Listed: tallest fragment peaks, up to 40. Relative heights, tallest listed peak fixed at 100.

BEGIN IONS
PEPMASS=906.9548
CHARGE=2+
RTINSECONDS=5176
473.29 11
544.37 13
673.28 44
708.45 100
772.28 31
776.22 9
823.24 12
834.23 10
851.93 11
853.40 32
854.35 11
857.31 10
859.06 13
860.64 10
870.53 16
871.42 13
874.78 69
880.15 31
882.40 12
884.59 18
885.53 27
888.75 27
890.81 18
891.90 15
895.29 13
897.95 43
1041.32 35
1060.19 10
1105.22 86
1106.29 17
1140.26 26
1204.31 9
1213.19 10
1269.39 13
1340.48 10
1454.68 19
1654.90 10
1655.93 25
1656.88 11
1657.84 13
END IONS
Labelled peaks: y6 (708.45) | y7 (823.24) | y9 (1041.32) | y10 (1140.26) | y11 (1269.39) | y12 (1340.48) | y13 (1454.68) | b2 (473.29) | b3 (544.37) | b4 (673.28) | b5 (772.28) | b6 (859.06) | b8 (1105.22) | b9 (1204.31) | p-H2O²⁺ (897.95) | b8 M+1 (1106.29)
Matches:
#1 (tmt)-ENAEVSMDVSLAYR	secure
Monoisotopic mass: 1811.8927 Da
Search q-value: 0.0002
Protein: Protein wntless homolog (WLS, Q5T9L3)
Position in protein: 128-141
Protein's organism: Homo sapiens
Observed mass: 1811.895 Da
Stretches of unproven order: S10-R14

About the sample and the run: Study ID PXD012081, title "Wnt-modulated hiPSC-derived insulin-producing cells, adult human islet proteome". This one is from Homo sapiens. The sample: run type: fraction series; material: hiPSC-derived pancreatic endocrine cells and adult pancreatic islets (mixed in TMT pool); extract: basic pH reversed-phase peptide fraction. Digestion of the proteins employed trypsin. Which instrument and fragmentation? Orbitrap Fusion and CID. Expect fragment mass errors of up to 0.5 m/z.